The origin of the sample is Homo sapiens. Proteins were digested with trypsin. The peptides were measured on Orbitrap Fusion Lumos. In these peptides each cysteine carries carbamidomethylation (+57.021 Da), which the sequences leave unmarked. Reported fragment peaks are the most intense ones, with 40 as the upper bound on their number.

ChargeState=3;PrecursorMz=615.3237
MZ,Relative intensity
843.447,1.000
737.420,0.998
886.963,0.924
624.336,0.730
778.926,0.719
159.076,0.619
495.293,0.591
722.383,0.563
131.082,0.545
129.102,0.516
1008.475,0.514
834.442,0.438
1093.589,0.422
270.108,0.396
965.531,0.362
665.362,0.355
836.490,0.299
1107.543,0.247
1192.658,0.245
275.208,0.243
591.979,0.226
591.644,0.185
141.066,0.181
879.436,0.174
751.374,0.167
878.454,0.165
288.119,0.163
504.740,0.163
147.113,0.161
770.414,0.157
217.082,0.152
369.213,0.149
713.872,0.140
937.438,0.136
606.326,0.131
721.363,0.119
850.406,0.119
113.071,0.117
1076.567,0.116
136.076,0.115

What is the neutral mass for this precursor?
It is 1842.949 Da, since (m/z − 1.00728) × 3 gives that value.

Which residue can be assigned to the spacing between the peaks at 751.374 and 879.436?
The gap amounts to 128.062; the matching residue is glutamine (Q) at residue mass 128.059.

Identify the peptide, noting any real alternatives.
ASELNHVQEVLEGYKK - secure

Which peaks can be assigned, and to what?
y1-H2O+ 129.102, a2+ 131.082, Imm-Y 136.076, b2-H2O+ 141.066, y1+ 147.113, b2+ 159.076, int. SE 217.082, b3-H2O+ 270.108, y2+ 275.208, b3+ 288.119, y6++ 369.213, y4+ 495.293, b9++ 504.740, y15+++ 591.644, y15+++ iso1 591.979, y5-H2O+ 606.326, y5+ 624.336, y11++ 665.362, y12-NH3++ 713.872, y12++ 722.383, y6+ 737.420, b7+ 751.374, y13-NH3++ 770.414, y13++ 778.926, y14-H2O++ 834.442, y7+ 836.490, y14++ 843.447, y15-NH3++ 878.454, b8+ 879.436, y15++ 886.963, y8+ 965.531, b9+ 1008.475, y9-NH3+ 1076.567, y9+ 1093.589, b10+ 1107.543, y10+ 1192.658